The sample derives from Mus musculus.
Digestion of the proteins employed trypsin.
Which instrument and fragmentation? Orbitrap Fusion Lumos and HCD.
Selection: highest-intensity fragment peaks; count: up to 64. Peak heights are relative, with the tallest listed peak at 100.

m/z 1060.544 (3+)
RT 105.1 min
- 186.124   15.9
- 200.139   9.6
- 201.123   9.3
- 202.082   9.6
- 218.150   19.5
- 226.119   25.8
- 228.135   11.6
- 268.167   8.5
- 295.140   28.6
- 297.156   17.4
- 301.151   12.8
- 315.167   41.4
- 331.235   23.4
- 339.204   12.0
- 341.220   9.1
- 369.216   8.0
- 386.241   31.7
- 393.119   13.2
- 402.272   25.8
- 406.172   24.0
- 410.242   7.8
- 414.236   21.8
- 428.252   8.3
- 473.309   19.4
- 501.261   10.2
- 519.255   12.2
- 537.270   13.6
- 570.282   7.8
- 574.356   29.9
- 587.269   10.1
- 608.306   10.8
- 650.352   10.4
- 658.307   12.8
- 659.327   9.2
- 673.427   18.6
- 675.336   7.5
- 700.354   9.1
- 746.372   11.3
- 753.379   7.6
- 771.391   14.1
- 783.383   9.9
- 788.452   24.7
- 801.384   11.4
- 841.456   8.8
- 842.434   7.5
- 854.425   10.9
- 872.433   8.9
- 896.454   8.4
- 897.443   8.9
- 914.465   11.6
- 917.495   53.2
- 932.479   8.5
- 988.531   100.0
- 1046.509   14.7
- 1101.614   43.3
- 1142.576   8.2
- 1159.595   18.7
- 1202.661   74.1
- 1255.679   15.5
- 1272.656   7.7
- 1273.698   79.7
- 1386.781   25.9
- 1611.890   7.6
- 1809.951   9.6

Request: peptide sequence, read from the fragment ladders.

The 3+ precursor at m/z 1060.544 corresponds to a neutral mass of 3178.610 Da.

y-ion series, C-terminus onward, starting at 19.018 (water plus a proton):
y2 218.150: +199.132 = possibly A + K
y3 331.235: +113.085 = L/I
y4 402.272: +71.037 = A
y5 473.309: +71.037 = A
y6 574.356: +101.047 = T
y7 673.427: +99.071 = V
y8 788.452: +115.025 = D
y9 917.495: +129.043 = E
y10 988.531: +71.036 = A
y11 1101.614: +113.083 = L/I
y12 1202.661: +101.047 = T
y13 1273.698: +71.037 = A
y14 1386.781: +113.083 = L/I
y16 1611.890: +225.109 = possibly P + Q
What is left from the last y ion to MH+: 1567.73 = unidentified residues

From the N-terminus, the b series, with one proton (1.007) as its origin:
b2 201.123: +200.116 = possibly L/I + S, or T + V
b3 315.167: +114.044 = N
b4 414.236: +99.069 = V
b5 501.261: +87.025 = S
b7 675.336: +174.075 = a mass that would fit S + S
b? 932.479: +257.143 = possibly E + K, or R + T
b? 1046.509: +114.030 = N
b? 1159.595: +113.086 = L/I

b 1159.595 plus y 1611.890 differs from the neutral mass plus two protons by 409.14 = unidentified residues

That gives <gap 200.116>NVS<gap 174.075><gap 257.143>NL<gap 409.14><gap 225.109>LATLAEDVTAAL<gap 199.132>; these steps do not settle the rest. Each L may be isoleucine.

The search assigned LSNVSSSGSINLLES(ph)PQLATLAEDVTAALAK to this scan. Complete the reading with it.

The gap of 200.116 is LS, calculated 200.116.
The gap of 174.075 is SS, calculated 174.064.
The gap of 257.143 is GSI, calculated 257.138.
The gap of 409.14 is LES(ph), calculated 409.125.
The gap of 225.109 is PQ, calculated 225.111.
The gap of 199.132 is AK, calculated 199.132.
Its calculated mass is 3178.601 Da, and the precursor gives 3178.610.

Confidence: firm
Fragment matches:
y2 218.150
y3 331.235
y4 402.272
y5 473.309
y6 574.356
y7 673.427
y8 788.452
y9 917.495
y10 988.531
y11 1101.614
y12 1202.661
y13 1273.698
y14 1386.781
y16 1611.890
b2 201.123
b3 315.167
b4 414.236
b5 501.261
b7 675.336
b10 932.479
b11 1046.509
b12 1159.595
y2-H2O 200.139
y13-H2O 1255.679
y18-H3PO4 1809.951
b3-H2O 297.156
b6-H2O 570.282
b7-NH3 658.307
b9-H2O 801.384
b10-H2O 914.465
b12-NH3 1142.576
a4 386.241
internal SN 202.082
internal PQ 226.119
internal IN 228.135
internal SNV 301.151
internal PQL 339.204
internal INL 341.220
internal S(ph)PQ 393.119
internal PQLA 410.242
internal SINL 428.252